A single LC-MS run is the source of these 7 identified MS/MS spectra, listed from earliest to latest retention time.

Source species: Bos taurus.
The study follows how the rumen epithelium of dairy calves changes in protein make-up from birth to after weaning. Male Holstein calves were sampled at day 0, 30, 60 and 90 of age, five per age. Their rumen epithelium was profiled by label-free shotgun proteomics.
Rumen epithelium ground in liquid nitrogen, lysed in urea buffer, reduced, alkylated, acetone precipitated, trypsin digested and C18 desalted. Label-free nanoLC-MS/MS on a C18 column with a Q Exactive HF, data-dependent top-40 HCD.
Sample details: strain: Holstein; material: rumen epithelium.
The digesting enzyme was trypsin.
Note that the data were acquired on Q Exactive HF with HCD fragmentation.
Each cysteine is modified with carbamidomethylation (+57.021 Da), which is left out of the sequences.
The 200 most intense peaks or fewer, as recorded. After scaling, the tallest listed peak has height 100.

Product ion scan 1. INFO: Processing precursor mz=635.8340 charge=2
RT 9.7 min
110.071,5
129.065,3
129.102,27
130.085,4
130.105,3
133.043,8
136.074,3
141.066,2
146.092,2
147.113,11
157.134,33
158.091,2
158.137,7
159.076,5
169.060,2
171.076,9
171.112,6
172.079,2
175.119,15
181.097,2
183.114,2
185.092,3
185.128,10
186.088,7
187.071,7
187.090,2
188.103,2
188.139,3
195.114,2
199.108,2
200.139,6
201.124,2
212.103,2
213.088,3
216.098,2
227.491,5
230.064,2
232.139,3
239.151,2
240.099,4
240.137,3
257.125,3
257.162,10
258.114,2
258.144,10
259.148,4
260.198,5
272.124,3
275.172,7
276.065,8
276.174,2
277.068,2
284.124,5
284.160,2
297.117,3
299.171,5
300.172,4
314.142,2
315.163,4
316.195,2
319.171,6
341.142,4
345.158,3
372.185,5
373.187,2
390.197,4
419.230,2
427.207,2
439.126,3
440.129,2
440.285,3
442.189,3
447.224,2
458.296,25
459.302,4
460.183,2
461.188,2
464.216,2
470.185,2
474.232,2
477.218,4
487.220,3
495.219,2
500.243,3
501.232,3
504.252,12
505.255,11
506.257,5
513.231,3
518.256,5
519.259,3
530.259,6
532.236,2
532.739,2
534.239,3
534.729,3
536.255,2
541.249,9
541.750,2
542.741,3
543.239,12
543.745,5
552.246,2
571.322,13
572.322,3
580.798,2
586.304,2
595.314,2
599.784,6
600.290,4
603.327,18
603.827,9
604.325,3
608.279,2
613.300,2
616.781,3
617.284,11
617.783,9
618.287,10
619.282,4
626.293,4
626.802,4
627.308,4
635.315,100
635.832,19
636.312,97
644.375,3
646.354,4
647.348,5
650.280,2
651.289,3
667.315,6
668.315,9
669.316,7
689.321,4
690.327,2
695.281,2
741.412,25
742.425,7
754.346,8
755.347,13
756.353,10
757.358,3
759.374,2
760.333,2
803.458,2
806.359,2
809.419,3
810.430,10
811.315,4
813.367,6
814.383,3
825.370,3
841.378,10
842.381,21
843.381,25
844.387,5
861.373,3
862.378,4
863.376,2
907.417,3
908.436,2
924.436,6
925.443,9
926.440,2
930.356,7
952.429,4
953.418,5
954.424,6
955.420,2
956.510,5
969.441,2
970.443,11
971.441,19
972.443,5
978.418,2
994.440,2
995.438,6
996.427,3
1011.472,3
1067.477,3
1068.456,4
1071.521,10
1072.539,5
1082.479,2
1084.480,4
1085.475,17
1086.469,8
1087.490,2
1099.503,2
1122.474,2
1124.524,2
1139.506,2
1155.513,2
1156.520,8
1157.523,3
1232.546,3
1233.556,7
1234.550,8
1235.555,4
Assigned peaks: 147.113 is y1, 260.198 is y2, 458.296 is y4, 741.412 is y7, 956.510 is y9, 1071.521 is y10, 200.139 is b2, 315.163 is b3, 530.259 is b5, 813.367 is b8, 1011.472 is b10, 129.102 is y1-H2O, 130.085 is y1-NH3, 440.285 is y4-H2O, 183.114 is b2-NH3, 513.231 is b5-NH3, 994.440 is b10-NH3, 635.832 is parent^2+, 130.105 is y1-H2O 13C, 459.302 is y4 13C
Best hit: AKDSQPADPTLK
Match confidence: very likely, 90%
Backbone bonds with an ion: 6 of 11
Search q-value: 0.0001

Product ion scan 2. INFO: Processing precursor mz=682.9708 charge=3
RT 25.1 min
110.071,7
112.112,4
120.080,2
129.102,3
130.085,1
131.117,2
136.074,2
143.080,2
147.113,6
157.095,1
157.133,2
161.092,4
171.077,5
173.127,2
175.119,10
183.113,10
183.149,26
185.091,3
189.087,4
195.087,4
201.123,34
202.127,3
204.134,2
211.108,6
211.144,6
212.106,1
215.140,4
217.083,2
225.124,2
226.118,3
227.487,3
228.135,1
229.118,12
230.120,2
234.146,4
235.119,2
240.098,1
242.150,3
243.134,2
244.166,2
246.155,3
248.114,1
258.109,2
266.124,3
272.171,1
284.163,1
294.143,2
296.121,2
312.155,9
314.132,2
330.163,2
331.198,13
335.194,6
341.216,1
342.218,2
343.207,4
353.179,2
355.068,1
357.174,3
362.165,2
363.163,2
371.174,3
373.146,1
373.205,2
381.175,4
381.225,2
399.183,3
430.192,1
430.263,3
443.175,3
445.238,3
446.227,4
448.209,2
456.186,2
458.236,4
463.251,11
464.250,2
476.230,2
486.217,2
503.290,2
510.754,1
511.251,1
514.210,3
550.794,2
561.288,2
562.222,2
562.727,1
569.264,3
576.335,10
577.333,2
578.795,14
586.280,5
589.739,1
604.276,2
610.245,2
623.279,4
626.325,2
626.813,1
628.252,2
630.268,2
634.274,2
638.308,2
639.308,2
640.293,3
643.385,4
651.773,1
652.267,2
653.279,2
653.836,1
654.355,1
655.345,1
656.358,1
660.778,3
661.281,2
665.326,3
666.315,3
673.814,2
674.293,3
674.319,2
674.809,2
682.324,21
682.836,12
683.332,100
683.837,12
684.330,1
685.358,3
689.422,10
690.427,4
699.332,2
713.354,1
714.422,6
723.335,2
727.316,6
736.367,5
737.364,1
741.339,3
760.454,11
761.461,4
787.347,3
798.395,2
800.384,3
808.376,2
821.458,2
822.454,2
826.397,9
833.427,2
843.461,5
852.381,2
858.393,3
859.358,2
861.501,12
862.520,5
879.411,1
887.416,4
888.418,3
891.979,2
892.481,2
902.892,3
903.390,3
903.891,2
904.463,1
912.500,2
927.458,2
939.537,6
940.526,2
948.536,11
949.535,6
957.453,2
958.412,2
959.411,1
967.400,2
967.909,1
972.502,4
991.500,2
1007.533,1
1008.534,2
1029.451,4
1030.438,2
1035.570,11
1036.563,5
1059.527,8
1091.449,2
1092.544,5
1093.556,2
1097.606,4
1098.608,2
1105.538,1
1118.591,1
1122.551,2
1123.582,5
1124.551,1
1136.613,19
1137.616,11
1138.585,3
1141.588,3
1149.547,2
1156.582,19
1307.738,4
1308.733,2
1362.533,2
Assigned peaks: 175.119 is y1, 272.171 is y2, 343.207 is y3, 458.236 is y4, 685.358 is y6, 800.384 is y7, 887.416 is y8, 902.892 is y16^2+, 967.400 is y17^2+, 243.134 is b2, 958.412 is b8, 1029.451 is b9, 1362.533 is b12, 569.264 is y5-NH3, 586.280 is y11-NH3^2+, 225.124 is b2-H2O, 215.140 is a2, 330.163 is a3, 888.418 is y8 13C, 903.390 is y16^2+ 13C, 903.891 is y16^2+ 13C2, 959.411 is b8 13C, 967.909 is y17^2+ 13C
Best hit: LEDDDRDVAMSDVQDAPR
Match confidence: very likely, 90%
Backbone bonds with an ion: 11 of 17
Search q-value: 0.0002
Probably mixed in: EVTSSTALIQTSK (2+, m/z 682.86): 147.113 is y1, 229.118 is b2, 234.146 is y2, 335.194 is y3, 463.251 is y4, 576.335 is y5, 689.422 is y6, 760.454 is y7, 861.501 is y8, 948.536 is y9, 1035.570 is y10, 1136.613 is y11

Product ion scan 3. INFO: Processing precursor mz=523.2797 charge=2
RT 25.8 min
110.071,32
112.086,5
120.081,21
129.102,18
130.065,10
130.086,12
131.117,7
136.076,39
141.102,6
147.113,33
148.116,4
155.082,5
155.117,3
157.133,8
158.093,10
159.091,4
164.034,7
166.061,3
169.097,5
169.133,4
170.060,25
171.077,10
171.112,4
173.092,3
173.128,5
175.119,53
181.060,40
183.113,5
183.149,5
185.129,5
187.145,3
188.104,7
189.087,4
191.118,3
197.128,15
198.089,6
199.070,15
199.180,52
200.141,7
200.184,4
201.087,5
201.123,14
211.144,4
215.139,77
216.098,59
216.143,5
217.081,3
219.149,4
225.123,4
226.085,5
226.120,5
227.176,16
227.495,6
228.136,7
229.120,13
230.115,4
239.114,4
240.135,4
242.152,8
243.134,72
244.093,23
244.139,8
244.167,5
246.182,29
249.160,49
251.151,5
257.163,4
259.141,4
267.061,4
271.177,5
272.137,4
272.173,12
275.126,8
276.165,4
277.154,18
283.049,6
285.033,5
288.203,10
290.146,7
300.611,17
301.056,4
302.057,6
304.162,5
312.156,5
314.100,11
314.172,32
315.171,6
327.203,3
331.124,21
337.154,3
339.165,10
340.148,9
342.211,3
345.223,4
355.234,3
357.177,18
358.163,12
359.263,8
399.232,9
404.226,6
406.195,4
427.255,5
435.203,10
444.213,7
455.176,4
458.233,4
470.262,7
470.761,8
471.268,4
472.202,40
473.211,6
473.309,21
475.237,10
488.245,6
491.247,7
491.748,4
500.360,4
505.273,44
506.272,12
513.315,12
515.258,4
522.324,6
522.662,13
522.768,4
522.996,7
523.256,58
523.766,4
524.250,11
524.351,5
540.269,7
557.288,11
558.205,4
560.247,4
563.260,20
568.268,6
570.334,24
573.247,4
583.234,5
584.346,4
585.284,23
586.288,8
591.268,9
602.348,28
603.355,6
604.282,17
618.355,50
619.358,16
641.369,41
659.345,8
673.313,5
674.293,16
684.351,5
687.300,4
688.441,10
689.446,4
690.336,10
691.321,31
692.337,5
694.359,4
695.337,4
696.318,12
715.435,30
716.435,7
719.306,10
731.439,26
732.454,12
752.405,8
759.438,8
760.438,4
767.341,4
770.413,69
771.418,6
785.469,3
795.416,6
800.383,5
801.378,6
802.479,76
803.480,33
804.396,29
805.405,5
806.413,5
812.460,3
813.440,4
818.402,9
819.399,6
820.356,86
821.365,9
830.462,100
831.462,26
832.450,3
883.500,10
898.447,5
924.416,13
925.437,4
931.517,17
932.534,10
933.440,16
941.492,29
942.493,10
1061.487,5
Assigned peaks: 147.113 is y1, 246.182 is y2, 359.263 is y3, 473.309 is y4, 602.348 is y5, 715.435 is y6, 830.462 is y7, 216.098 is b2, 331.124 is b3, 444.213 is b4, 573.247 is b5, 687.300 is b6, 800.383 is b7, 129.102 is y1-H2O, 130.086 is y1-NH3, 584.346 is y5-H2O, 813.440 is y7-NH3, 941.492 is y8-NH3, 470.761 is y8-H2O^2+, 198.089 is b2-H2O, 199.070 is b2-NH3, 314.100 is b3-NH3, 188.104 is a2, 327.203 is int(NIV), 340.148 is int(DLE-H2O), 357.177 is int(QDL), 358.163 is int(DLE), 470.262 is int(LENI), 472.202 is int(DLEN), 148.116 is y1 13C, 471.268 is int(LENI) 13C, 603.355 is y5 13C, 716.435 is y6 13C, 831.462 is y7 13C, 942.493 is y8-NH3 13C
Best hit: SQDLENIVK
Match confidence: near certain, 99%
Backbone bonds with an ion: 7 of 8
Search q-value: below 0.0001

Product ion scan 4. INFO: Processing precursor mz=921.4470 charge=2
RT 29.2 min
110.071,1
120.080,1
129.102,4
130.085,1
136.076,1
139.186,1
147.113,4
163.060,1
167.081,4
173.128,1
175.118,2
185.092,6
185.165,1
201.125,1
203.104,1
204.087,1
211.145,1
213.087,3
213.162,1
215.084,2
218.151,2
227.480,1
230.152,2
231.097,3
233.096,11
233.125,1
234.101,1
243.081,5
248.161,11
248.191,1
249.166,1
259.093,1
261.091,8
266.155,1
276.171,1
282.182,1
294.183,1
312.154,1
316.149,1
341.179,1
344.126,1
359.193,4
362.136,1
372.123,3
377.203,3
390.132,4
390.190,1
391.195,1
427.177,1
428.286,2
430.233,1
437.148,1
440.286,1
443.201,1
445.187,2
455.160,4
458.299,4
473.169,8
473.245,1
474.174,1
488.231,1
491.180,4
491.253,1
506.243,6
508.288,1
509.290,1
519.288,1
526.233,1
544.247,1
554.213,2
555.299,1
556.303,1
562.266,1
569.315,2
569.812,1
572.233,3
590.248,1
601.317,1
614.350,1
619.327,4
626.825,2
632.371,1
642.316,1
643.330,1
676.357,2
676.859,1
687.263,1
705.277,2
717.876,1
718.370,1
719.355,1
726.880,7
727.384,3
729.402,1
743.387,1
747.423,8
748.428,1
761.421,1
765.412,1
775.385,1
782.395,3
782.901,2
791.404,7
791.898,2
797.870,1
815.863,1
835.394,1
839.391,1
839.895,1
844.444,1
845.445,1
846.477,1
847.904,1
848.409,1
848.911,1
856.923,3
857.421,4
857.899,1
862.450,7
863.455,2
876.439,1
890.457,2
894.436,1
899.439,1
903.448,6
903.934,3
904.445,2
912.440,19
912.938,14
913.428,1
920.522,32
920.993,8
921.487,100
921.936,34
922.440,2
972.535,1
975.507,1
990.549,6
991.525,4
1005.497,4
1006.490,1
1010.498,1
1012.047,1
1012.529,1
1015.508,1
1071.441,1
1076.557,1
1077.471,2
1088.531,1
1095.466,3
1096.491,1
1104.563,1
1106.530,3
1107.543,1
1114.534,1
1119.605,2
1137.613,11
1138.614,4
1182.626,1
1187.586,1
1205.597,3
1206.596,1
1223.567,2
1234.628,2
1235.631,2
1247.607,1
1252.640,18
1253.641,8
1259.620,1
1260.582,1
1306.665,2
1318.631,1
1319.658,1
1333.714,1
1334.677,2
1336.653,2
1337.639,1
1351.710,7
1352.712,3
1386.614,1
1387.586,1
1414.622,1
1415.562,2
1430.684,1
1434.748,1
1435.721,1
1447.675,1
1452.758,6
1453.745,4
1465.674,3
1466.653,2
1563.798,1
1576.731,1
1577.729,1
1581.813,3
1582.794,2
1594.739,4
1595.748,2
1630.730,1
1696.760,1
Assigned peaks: 147.113 is y1, 248.161 is y2, 377.203 is y3, 506.243 is y4, 619.327 is y5, 747.423 is y6, 862.450 is y7, 990.549 is y8, 1137.613 is y9, 569.315 is y9^2+, 1252.640 is y10, 626.825 is y10^2+, 1351.710 is y11, 676.357 is y11^2+, 1452.758 is y12, 726.880 is y12^2+, 1581.813 is y13, 791.404 is y13^2+, 856.923 is y14^2+, 261.091 is b2, 390.132 is b3, 491.180 is b4, 590.248 is b5, 705.277 is b6, 1095.466 is b9, 1223.567 is b10, 1336.653 is b11, 1465.674 is b12, 1594.739 is b13, 797.870 is b13^2+, 129.102 is y1-H2O, 130.085 is y1-NH3, 230.152 is y2-H2O, 359.193 is y3-H2O, 488.231 is y4-H2O, 601.317 is y5-H2O, 844.444 is y7-H2O, 972.535 is y8-H2O, 1119.605 is y9-H2O, 1234.628 is y10-H2O, 1333.714 is y11-H2O, 1334.677 is y11-NH3, 1434.748 is y12-H2O, 1435.721 is y12-NH3, 717.876 is y12-H2O^2+, 718.370 is y12-NH3^2+, 1563.798 is y13-H2O, 782.395 is y13-H2O^2+, 243.081 is b2-H2O, 372.123 is b3-H2O, 473.169 is b4-H2O, 572.233 is b5-H2O, 687.263 is b6-H2O, 1318.631 is b11-H2O, 1447.675 is b12-H2O, 1576.731 is b13-H2O, 839.391 is b14-H2O^2+, 233.096 is a2, 362.136 is a3, 912.440 is parent-H2O^2+, 173.128 is int(TV-CO), 201.125 is int(TV), 203.104 is int(ET-CO), 213.087 is int(ET-H2O), 231.097 is int(ET), 259.093 is int(EE), 276.171 is int(FK), 316.149 is int(TVD), 391.195 is int(DFK), 120.080 is imm. F, 234.101 is a2 13C, 249.166 is y2 13C, 474.174 is b4-H2O 13C, 569.812 is y9^2+ 13C, 676.859 is y11^2+ 13C, 727.384 is y12^2+ 13C, 748.428 is y6 13C, 782.901 is y13-H2O^2+ 13C, 791.898 is y13^2+ 13C, 839.895 is b14-H2O^2+ 13C, 845.445 is y7-H2O 13C, 857.421 is y14^2+ 13C, 863.455 is y7 13C, 912.938 is parent-H2O^2+ 13C, 1138.614 is y9 13C, 1235.631 is y10-H2O 13C, 1253.641 is y10 13C, 1352.712 is y11 13C, 1577.729 is b13-H2O 13C, 1595.748 is b13 13C
Best hit: EMETVDFKDKLEETK
Match confidence: near certain, 99%
Backbone bonds with an ion: 14 of 14
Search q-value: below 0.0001

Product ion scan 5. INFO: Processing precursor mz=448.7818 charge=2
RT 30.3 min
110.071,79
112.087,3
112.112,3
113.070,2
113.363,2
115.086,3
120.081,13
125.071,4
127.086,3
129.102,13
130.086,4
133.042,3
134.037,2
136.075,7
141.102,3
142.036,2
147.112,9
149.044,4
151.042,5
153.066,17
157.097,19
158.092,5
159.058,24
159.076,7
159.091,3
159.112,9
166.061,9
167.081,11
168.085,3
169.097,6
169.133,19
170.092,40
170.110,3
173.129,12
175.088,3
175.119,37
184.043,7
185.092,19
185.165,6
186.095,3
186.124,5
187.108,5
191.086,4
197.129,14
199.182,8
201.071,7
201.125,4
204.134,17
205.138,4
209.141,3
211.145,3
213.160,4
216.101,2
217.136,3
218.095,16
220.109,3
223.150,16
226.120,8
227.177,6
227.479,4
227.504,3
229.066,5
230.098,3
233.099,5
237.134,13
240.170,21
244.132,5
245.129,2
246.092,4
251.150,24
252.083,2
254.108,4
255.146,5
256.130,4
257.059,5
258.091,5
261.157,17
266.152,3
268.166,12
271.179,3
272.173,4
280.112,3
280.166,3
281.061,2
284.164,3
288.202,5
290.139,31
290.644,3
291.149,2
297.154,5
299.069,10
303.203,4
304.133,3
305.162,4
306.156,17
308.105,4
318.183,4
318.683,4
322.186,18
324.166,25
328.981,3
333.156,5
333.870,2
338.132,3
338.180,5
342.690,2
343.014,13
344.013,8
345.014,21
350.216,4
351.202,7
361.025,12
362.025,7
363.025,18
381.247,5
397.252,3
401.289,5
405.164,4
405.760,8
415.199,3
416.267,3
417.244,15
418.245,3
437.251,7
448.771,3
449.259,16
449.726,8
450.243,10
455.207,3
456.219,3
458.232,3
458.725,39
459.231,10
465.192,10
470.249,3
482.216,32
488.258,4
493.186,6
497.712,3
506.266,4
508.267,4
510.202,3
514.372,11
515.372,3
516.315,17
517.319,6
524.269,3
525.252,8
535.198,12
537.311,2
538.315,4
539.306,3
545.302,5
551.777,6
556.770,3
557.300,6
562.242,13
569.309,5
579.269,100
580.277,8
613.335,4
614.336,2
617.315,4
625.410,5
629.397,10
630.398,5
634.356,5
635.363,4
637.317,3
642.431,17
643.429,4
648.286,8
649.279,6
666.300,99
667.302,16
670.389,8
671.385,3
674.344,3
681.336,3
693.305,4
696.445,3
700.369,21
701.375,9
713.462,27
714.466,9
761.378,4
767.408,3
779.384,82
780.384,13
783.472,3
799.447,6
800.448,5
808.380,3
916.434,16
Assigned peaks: 175.119 is y1, 288.202 is y2, 401.289 is y3, 516.315 is y4, 670.389 is y6, 783.472 is y7, 227.177 is b2, 381.247 is b4, 158.092 is y1-NH3, 271.179 is y2-NH3, 199.182 is a2, 112.087 is imm. R-NH3, 517.319 is y4 13C
Best hit: LLPGDLLR
Match confidence: very likely, 90%
Backbone bonds with an ion: 6 of 7
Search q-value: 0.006

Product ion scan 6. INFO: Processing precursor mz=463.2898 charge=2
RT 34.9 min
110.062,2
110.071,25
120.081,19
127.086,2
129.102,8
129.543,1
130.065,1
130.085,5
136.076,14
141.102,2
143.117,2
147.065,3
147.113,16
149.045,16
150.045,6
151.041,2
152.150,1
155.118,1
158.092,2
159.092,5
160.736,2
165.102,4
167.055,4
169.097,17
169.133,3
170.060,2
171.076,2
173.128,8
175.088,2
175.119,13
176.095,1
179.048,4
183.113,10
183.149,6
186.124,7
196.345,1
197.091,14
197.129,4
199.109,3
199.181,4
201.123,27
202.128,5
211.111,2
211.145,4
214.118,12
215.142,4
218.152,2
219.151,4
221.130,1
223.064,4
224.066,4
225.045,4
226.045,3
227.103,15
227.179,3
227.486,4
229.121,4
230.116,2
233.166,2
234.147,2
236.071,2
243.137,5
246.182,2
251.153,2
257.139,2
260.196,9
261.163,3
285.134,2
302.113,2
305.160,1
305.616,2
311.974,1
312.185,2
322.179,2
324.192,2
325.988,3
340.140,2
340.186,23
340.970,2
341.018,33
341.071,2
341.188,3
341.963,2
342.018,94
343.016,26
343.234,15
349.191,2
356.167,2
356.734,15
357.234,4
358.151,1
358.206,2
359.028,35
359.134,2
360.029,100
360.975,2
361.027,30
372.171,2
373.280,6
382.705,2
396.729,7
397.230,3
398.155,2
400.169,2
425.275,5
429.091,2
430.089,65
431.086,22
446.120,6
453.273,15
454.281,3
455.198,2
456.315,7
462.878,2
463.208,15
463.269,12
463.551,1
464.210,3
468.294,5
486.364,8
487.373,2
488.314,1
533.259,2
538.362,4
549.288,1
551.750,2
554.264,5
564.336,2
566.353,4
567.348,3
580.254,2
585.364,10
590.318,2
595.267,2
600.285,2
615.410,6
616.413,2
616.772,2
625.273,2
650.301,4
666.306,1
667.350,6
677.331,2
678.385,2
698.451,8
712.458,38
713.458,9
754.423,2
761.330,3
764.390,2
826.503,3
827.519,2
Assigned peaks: 147.113 is y1, 260.196 is y2, 373.280 is y3, 486.364 is y4, 615.410 is y5, 712.458 is y6, 356.734 is y6^2+, 826.503 is y7, 214.118 is b2, 129.102 is y1-H2O, 130.085 is y1-NH3, 197.091 is b2-NH3, 186.124 is a2, 357.234 is y6^2+ 13C, 616.413 is y5 13C, 713.458 is y6 13C
Best hit: VNPEILLK
Match confidence: very likely, 90%
Backbone bonds with an ion: 7 of 7
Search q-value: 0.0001

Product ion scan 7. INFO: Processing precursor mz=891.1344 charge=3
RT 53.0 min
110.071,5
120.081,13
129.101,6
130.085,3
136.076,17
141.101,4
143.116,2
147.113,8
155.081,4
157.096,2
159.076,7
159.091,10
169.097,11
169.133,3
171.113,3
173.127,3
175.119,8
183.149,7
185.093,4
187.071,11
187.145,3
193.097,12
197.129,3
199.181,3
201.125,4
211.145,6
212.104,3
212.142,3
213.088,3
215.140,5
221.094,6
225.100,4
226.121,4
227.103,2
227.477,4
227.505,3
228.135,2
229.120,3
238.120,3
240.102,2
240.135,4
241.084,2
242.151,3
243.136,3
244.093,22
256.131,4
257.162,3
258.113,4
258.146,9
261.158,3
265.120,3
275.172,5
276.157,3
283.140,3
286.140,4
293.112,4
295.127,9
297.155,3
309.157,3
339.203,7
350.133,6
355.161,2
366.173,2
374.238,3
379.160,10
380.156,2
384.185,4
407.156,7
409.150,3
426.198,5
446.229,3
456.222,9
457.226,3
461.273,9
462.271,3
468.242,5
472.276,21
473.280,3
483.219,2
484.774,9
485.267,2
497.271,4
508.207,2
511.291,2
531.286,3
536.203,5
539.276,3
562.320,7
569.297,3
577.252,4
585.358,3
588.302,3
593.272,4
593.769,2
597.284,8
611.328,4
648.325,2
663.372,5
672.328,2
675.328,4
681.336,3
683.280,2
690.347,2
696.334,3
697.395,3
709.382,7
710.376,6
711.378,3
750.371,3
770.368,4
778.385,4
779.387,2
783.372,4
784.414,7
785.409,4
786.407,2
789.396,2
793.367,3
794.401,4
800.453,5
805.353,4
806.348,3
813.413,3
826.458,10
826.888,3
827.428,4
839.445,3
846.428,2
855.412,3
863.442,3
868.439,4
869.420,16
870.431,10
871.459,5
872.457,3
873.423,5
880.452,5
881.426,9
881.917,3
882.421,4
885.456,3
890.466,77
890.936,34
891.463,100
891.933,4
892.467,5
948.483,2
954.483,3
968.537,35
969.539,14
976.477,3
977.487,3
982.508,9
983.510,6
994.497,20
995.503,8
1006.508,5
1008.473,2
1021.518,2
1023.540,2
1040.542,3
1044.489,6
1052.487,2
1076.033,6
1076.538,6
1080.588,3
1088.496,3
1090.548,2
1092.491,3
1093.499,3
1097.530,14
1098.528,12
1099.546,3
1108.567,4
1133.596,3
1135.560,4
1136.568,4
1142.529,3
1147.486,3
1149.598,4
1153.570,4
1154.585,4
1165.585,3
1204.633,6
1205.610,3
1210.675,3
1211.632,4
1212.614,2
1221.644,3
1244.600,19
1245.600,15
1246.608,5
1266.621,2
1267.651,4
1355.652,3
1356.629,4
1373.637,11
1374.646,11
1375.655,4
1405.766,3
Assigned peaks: 147.113 is y1, 276.157 is y2, 472.276 is y4, 585.358 is y5, 800.453 is y7, 968.537 is y9, 484.774 is y9^2+, 1210.675 is y11, 839.445 is y15^2+, 212.104 is b3, 309.157 is b4, 456.222 is b5, 681.336 is b7, 881.426 is b9, 994.497 is b10, 1204.633 is b12, 129.101 is y1-H2O, 130.085 is y1-NH3, 258.146 is y2-H2O, 1221.644 is y22-H2O^2+, 976.477 is b10-H2O, 885.456 is parent-NH3^3+, 238.120 is int(PAS-H2O), 256.131 is int(PAS), 339.203 is int(PLQ), 355.161 is int(PQE), 384.185 is int(PASQ), 426.198 is int(PQEA), 497.271 is int(PASQL), 597.284 is int(PLQEE), 696.334 is int(PPFPQE), 710.376 is int(PLQEEL), 120.081 is imm. F, 457.226 is b5 13C, 473.280 is y4 13C, 711.378 is int(PLQEEL) 13C, 882.421 is b9 13C, 969.539 is y9 13C, 977.487 is b10-H2O 13C, 995.503 is b10 13C
Best hit: GGPPFPQEAIPLQEELPASQLPVEK
Match confidence: very likely, 90%
Backbone bonds with an ion: 14 of 24
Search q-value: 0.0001
Probably mixed in: DAGYEFDICFTSVQK (2+, m/z 890.40): 187.071 is b2, 244.093 is b3, 275.172 is y2, 374.238 is y3, 407.156 is b4, 461.273 is y4, 562.320 is y5, 869.420 is y7, 982.508 is y8, 1097.530 is y9, 1244.600 is y10, 1373.637 is y11